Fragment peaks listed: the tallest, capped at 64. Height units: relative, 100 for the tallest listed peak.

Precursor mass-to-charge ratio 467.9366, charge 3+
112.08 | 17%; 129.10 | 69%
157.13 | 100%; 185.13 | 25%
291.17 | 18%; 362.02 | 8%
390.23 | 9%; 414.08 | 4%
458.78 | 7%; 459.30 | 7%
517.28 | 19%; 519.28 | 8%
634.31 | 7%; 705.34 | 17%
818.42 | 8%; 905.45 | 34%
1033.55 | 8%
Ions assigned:
291.17: y3 +GSK
390.23: y4 +V
519.28: y5 +E
634.31: y6 +D
705.34: y7 +A
818.42: y8 +I
905.45: y9 +S
1033.55: y10 +K
517.28: y10++
185.13: b2 +AI
129.10: y1-H2O
157.13: a2
First choice: AIAIKSIADEVGSK
Estimated probability: 0.99
Other possibilities: -
Modifications: none
Calculated monoisotopic mass: 1400.7875 Da
Precursor mass error: +0.3 ppm
Intensity explained: 88%
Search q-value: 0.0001
Protein match: Probable beta-glucosidase btgE (btgE, Q4WC60)
Location: 522-535
Measured neutral mass: 1400.788 Da
Specificity: one end was not made by the enzyme
Order not fixed by the main ion series: A1-I2, A3-I4, G12-K14

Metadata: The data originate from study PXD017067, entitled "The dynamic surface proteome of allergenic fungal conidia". Digestion was done with trypsin. Instrument of acquisition: Q Exactive.